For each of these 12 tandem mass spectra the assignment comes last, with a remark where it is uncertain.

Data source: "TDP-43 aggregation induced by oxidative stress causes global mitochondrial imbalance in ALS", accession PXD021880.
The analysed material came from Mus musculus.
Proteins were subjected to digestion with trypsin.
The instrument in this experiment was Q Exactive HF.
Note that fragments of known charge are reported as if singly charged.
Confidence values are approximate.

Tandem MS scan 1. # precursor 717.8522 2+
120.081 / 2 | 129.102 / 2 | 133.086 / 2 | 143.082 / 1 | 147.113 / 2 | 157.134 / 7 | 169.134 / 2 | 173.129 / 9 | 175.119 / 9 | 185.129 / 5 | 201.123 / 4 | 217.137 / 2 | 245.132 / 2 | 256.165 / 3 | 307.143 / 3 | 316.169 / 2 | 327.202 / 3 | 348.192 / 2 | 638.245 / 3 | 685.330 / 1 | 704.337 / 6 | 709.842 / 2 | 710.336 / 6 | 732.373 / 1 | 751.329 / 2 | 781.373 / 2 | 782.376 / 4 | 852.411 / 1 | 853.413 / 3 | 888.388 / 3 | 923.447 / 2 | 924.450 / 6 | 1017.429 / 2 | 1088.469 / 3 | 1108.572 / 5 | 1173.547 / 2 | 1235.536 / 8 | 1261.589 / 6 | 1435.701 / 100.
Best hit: LMAMQRPGPYDR, medium, 70%; or another sequence or form, very low, 30%
Assigned peaks: y1 (175.119); a2 (217.137); b2 (245.132); b3 (316.169); y6 (704.337); y10-17 (1173.547)

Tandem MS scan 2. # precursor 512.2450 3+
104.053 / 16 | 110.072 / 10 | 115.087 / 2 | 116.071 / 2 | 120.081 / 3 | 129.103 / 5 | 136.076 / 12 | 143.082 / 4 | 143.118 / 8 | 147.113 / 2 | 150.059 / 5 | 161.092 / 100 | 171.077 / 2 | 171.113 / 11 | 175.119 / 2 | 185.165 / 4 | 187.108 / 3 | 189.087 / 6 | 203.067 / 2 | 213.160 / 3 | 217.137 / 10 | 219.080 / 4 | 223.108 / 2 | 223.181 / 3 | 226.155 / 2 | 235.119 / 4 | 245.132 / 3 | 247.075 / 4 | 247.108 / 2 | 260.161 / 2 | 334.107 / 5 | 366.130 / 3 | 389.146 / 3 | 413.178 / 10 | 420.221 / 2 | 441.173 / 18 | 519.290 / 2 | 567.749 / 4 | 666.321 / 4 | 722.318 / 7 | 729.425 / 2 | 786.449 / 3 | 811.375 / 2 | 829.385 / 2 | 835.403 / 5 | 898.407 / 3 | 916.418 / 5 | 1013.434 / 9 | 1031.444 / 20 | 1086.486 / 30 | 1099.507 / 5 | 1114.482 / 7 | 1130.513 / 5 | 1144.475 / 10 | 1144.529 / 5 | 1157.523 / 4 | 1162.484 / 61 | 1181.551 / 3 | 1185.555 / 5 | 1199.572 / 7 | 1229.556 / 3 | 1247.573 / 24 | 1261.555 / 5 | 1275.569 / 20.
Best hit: STDHPKYSDMIVAA, high, 99%
Assigned peaks: immonium M (104.053); immonium H (110.072); immonium Y (136.076); y2-18 (143.082); int(VA-28) (143.118); y2 (161.092); b2-18 (171.077); int(VA) (171.113); int(IV-28) (185.165); b2 (189.087); int(SD) (203.067); int(IV) (213.160); int(MI-28) (217.137); int(DM-28) (219.080); int(PK) (226.155); int(HP) (235.119); int(MI) (245.132); int(DM) (247.075); y3 (260.161); int(SDM) (334.107); int(YSD) (366.130); a4 (413.178); b4 (441.173); b6 (666.321); int(PKYSDM) (722.318); b7-18 (811.375); b7 (829.385); b8-18 (898.407); b8 (916.418); b9-18 (1013.434); b9 (1031.444); b10-18 (1144.475); b10 (1162.484); a11 (1247.573); b11 (1275.569)

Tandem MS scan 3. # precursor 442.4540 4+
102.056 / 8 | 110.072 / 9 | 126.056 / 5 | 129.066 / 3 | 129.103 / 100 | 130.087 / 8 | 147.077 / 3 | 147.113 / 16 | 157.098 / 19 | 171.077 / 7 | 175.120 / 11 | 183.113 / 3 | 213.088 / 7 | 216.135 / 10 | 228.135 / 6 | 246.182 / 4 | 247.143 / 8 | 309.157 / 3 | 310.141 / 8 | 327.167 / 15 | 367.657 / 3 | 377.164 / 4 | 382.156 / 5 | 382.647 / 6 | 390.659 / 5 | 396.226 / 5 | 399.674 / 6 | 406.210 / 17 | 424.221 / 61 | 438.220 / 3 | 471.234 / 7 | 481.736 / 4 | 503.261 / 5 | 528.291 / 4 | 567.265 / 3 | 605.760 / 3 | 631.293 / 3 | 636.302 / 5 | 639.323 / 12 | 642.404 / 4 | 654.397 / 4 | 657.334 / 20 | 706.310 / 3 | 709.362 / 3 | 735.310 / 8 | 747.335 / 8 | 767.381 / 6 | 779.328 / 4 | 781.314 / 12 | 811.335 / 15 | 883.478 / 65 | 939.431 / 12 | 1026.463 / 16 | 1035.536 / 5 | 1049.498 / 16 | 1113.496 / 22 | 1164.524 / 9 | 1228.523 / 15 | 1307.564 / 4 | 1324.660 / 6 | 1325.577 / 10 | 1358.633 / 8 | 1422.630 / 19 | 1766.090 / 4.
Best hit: ESKPPDSSKDEC(pam)M(ox)VK, fairly high, 90%
Assigned peaks: a1 (102.056); y1-18 (129.103); y1-17 (130.087); y1 (147.113); y2 (246.182); int(PPD) (310.141); b3-18 (327.167); b4-18 (424.221); y4 (567.265); y10-18^2 (605.760); b6-18 (636.302); y6-64 (747.335); y6 (811.335); y7 (939.431); y8 (1026.463); y9-64 (1049.498); y9 (1113.496); y10-64 (1164.524); y10 (1228.523); y11-18 (1307.564); y11 (1325.577); y12-64 (1358.633); y12 (1422.630)

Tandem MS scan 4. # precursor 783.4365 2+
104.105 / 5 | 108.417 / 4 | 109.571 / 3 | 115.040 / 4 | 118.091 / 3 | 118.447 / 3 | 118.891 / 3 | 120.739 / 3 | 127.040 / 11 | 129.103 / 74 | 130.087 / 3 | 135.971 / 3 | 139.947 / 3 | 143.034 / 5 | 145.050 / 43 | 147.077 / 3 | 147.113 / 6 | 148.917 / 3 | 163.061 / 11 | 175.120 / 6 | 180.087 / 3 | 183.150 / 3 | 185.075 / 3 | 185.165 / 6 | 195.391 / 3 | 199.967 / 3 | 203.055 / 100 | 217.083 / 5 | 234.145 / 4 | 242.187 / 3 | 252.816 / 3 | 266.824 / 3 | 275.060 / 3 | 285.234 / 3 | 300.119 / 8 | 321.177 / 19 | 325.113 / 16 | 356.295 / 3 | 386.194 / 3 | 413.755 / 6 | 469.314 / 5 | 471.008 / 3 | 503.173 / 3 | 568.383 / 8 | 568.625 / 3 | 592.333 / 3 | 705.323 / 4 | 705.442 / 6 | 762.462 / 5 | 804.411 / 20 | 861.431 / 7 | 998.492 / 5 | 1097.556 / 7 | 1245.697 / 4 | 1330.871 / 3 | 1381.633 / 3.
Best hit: VLKQVH(cam)PDTGISSK, medium, 65%; or VLKQVHPD(cam)TGISSK, very low, 10%; or another sequence or form, very low, 25%
Localization is not certain.
Assigned peaks (first sequence): y1-18 (129.103); y1-17 (130.087); y1 (147.113); a2 (185.165); y2 (234.145); y3 (321.177); b4 (469.314); b5 (568.383); y6 (592.333); b6 (762.462); y8 (804.411); y9 (998.492); y10 (1097.556); b11 (1245.697)

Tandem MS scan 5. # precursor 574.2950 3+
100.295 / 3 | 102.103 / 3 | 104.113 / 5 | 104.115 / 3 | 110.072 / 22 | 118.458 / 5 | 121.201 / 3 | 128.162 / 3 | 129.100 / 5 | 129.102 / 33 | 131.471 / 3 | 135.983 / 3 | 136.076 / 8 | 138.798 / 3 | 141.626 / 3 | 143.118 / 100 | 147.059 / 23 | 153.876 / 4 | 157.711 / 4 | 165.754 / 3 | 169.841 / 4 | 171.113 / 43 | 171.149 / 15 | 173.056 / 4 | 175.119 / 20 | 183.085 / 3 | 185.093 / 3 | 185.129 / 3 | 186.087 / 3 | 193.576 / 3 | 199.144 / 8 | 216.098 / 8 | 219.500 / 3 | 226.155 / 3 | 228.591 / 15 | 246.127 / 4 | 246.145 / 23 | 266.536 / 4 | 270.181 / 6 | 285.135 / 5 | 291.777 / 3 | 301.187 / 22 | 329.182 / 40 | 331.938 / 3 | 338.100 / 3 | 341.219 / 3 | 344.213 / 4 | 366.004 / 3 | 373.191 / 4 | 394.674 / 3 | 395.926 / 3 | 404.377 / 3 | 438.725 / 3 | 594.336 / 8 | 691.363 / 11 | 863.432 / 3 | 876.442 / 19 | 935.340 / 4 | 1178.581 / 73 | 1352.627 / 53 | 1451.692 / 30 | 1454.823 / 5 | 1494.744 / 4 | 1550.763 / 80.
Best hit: AVVVC(pam)PKDEDYKQR, low, 40%; or another sequence or form, low, 60%
Assigned peaks: immonium Y (136.076); a2 (143.118); b2 (171.113); int(VV-28) (171.149); y1 (175.119); int(VV) (199.144); int(PK) (226.155); b3 (270.181); int(VVC(pam)) (373.191); y4 (594.336); y9 (1178.581); y10 (1352.627); y11 (1451.692); y12 (1550.763)

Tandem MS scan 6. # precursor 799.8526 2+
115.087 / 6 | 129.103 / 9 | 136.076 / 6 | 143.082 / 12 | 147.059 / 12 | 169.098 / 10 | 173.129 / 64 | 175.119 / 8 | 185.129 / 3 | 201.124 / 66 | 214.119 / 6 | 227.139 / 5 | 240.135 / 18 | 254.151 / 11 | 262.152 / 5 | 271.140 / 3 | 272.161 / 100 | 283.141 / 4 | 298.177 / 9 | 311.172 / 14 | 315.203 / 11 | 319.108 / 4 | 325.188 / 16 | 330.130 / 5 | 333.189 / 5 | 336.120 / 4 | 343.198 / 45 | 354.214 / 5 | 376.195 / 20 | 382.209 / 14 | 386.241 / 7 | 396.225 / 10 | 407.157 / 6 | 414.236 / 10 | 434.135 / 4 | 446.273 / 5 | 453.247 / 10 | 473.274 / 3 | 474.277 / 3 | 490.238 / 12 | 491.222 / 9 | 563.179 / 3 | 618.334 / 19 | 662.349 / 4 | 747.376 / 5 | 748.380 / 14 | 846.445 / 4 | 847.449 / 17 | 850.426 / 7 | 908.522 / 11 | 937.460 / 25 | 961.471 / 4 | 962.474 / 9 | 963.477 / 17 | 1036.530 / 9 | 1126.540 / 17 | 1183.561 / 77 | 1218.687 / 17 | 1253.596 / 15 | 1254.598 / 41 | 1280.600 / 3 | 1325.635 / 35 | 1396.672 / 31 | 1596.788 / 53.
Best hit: SGC(pam)DEVSSTSELGTR, low, 40%; or another sequence or form, low, 60%
Assigned peaks: y1 (175.119); b3 (319.108); y3 (333.189); b4 (434.135); y4 (446.273); b5 (563.179); y6 (662.349); y8 (850.426); y9 (937.460); y10 (1036.530); y12 (1280.600)

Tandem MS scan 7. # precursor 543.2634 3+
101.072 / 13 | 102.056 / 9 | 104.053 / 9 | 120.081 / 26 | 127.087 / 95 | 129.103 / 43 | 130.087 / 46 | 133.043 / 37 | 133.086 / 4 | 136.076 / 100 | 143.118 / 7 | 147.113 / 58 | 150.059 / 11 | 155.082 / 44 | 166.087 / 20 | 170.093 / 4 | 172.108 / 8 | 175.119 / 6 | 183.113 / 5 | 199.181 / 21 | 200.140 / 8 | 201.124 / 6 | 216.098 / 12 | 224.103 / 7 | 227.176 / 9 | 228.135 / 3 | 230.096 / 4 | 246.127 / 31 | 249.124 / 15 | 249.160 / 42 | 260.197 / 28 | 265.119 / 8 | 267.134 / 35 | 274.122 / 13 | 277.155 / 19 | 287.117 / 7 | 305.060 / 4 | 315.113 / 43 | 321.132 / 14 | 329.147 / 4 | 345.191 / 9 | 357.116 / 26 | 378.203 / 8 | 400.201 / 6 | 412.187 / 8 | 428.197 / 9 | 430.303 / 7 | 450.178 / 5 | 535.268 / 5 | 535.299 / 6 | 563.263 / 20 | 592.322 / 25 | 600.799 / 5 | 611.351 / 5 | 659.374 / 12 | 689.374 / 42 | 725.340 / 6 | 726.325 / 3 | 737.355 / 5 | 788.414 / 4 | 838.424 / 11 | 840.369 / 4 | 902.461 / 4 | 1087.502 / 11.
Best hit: unknown

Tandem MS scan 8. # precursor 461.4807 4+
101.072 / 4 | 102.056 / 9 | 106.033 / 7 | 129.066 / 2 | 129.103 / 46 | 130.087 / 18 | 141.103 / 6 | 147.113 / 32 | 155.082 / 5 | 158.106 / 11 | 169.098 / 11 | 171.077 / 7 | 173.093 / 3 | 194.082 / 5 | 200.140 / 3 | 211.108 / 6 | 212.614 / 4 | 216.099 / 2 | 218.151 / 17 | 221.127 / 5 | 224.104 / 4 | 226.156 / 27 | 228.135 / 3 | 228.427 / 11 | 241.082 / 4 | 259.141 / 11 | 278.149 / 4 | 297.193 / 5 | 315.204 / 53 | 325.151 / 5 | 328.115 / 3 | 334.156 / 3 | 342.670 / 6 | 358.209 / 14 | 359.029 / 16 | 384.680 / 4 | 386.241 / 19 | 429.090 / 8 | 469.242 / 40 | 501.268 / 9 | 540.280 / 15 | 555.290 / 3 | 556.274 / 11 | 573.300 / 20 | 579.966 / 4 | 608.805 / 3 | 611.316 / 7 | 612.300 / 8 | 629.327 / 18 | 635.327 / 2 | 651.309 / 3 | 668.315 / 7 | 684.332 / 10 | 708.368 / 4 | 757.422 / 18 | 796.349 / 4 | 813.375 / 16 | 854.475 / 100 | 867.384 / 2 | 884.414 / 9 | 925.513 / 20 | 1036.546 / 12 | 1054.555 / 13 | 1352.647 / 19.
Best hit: (cam)-ASMVQSQEAPKQDAPAK, fairly high, 90%
Assigned peaks: a1 (101.072); immonium E (102.056); b1 (129.066); y1-18 (129.103); y1-17 (130.087); int(AP-28) (141.103); y1 (147.113); y3^2 (158.106); int(AP) (169.098); y2-18 (200.140); b2 (216.099); y2 (218.151); int(PK) (226.156); int(VQ) (228.135); y3-18 (297.193); y3 (315.204); y4 (386.241); int(PKQD) (469.242); y5 (501.268); int(PKQDA) (540.280); y6-18 (611.316); y6-17 (612.300); y6 (629.327); y12^2 (635.327); y7 (757.422); y8 (854.475); y9 (925.513); y10-18 (1036.546); y10 (1054.555)

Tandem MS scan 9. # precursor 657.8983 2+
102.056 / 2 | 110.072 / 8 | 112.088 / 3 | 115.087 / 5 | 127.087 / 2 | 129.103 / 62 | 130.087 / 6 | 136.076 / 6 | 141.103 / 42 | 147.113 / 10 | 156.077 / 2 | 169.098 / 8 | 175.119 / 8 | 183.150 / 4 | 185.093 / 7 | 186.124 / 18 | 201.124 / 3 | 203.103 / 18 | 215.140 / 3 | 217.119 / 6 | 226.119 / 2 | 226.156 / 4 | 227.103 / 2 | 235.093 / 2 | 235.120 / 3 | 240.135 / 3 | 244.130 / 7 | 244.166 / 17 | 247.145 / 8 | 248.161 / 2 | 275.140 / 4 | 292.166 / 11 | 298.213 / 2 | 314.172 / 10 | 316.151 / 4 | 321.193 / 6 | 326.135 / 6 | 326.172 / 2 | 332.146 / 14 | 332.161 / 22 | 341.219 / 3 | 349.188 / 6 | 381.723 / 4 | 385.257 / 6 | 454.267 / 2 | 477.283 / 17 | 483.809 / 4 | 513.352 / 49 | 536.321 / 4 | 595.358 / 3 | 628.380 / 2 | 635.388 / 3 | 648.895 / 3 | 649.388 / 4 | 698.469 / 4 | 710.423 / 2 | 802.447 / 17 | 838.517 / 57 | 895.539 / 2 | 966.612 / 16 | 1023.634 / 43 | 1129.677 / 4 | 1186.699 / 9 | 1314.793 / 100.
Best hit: K(cam)YKPLDLRPK, medium, 70%; or another sequence or form, very low, 30%
Assigned peaks: immonium R-17 (112.088); y1-18 (129.103); y1-17 (130.087); immonium Y (136.076); y1 (147.113); y2-18 (226.156); y2 (244.166); a2 (321.193); int(PLD) (326.172); b2-17 (332.161); b2 (349.188); int(KPLD) (454.267); b3 (477.283); y8^2 (483.809); y4 (513.352); b8^2 (536.321); int(PLDLR) (595.358); y5 (628.380); p-18^2 (648.895); p-17^2 (649.388); b6 (802.447); y7 (838.517); y8 (966.612); y9 (1129.677); p (1314.793)

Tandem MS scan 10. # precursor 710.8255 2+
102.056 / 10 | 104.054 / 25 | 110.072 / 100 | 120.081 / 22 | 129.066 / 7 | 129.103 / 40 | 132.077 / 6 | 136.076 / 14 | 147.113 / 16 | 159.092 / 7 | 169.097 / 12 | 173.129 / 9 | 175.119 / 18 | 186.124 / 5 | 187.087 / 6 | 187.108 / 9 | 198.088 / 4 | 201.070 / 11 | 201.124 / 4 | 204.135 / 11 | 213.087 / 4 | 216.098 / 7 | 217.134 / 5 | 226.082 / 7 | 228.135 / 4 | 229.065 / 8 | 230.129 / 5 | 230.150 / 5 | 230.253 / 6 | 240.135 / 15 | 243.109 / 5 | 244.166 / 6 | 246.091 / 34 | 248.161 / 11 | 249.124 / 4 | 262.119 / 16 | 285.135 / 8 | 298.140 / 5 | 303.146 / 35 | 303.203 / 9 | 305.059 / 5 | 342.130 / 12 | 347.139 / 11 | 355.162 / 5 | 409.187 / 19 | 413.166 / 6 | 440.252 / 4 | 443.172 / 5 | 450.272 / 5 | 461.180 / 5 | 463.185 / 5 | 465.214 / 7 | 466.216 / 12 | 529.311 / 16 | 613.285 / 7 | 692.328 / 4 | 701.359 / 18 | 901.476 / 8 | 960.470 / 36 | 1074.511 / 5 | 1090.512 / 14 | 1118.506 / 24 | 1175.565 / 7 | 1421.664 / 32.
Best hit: MNTNPSRGPYHF, fairly high, 85%; or another sequence or form, very low, 15%
Assigned peaks: immonium M (104.054); immonium H (110.072); immonium F (120.081); immonium Y (136.076); int(NT-18) (198.088); int(NT) (216.098); b2-17 (229.065); b2 (246.091); y2-18 (285.135); y2 (303.146); b3 (347.139); b4-18 (443.172); b4 (461.180); y8 (960.470); y9 (1074.511); a10 (1090.512); b10 (1118.506); y10 (1175.565)

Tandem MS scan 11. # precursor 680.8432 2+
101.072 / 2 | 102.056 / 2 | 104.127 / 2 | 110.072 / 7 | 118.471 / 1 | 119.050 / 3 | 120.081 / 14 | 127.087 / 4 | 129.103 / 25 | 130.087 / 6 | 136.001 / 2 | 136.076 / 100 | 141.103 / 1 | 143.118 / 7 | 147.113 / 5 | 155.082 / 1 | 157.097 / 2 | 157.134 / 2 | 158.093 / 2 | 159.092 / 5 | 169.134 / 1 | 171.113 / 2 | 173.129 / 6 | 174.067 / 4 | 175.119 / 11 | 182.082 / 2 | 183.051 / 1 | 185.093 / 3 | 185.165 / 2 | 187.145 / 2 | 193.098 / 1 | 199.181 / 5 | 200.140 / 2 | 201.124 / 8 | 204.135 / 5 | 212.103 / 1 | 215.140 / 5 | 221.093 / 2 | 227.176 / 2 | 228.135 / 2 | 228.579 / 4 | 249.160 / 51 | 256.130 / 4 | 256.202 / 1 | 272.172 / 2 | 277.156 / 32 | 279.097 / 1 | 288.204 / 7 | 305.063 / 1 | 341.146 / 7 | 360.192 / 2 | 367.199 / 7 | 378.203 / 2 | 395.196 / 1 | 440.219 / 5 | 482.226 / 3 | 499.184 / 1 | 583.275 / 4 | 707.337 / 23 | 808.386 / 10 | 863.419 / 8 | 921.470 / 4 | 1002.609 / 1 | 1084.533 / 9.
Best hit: YLYLTPQD(cam)YK, very low, 25%; or another sequence or form, medium, 75%
Assigned peaks: immonium Q (101.072); y1-18 (129.103); y1-17 (130.087); immonium Y (136.076); y1 (147.113); int(LT-28) (187.145); int(LT) (215.140); a2 (249.160); b2 (277.156); int(YLT-18) (360.192); int(YLT) (378.203); b3 (440.219); y3 (482.226); y5 (707.337); y6 (808.386); y7 (921.470); y8 (1084.533)

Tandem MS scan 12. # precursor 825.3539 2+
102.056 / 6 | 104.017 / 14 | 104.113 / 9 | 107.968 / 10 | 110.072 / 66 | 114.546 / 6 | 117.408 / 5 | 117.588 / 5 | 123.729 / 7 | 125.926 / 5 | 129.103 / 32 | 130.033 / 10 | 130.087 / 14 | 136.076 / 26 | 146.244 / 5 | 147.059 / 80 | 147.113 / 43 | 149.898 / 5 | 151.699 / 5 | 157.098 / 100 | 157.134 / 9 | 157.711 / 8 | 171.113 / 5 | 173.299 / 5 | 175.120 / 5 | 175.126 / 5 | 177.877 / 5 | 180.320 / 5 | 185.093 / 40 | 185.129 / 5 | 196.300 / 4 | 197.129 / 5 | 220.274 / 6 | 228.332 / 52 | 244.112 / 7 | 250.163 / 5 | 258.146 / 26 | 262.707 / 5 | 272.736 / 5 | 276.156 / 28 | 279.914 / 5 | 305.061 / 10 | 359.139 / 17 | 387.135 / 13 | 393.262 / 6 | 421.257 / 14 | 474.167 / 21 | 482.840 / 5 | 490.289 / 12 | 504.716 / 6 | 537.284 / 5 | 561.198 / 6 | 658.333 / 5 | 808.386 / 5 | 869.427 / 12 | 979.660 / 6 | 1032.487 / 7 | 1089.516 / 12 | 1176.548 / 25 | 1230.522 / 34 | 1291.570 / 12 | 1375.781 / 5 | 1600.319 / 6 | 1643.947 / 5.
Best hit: SPC(pam)DSGYSYETIEK, fairly high, 90%
Assigned peaks: immonium E (102.056); y1-18 (129.103); y1-17 (130.087); immonium Y (136.076); y1 (147.113); a2 (157.098); b2 (185.093); y2-18 (258.146); y2 (276.156); b3 (359.139); int(PC(pam)D) (387.135); b4 (474.167); y4 (490.289); b5 (561.198); y7 (869.427); y8 (1032.487); y9 (1089.516); y10 (1176.548); y11 (1291.570)